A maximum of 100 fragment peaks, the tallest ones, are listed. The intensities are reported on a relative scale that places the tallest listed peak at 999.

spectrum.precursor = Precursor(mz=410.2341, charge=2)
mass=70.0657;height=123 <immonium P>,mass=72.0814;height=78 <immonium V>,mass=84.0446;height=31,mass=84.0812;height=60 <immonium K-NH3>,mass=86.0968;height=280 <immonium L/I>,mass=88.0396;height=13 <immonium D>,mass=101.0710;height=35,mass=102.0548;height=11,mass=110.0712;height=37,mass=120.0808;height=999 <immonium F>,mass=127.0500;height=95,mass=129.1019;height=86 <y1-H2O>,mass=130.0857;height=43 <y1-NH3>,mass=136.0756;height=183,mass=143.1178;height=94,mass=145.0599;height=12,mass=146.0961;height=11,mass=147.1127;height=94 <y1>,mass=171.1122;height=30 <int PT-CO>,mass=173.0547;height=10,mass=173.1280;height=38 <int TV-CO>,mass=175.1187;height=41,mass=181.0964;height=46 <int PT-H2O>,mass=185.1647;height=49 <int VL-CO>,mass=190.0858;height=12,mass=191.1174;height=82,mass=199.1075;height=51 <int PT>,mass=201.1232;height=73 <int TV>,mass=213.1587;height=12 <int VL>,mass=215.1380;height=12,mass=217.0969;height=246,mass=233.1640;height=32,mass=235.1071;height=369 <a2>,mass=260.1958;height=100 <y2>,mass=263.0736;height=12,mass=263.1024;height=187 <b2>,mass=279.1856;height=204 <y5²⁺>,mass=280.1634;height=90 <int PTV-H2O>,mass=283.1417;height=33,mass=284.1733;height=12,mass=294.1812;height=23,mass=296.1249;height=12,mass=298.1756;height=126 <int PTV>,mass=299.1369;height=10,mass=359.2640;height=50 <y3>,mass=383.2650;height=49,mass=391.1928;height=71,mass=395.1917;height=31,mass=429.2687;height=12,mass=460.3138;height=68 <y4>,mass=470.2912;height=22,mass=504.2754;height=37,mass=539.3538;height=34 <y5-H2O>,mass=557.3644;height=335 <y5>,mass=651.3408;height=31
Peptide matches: {"FDPTVLK": 0.99}
Chemical formula: C39H62N8O11
Share of listed intensity explained: 74%
Order taken from the database: F1-D2

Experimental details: Organism(s): Nasonia vitripennis. The peptides result from digestion with trypsin. Instrument of acquisition: Q Exactive HF.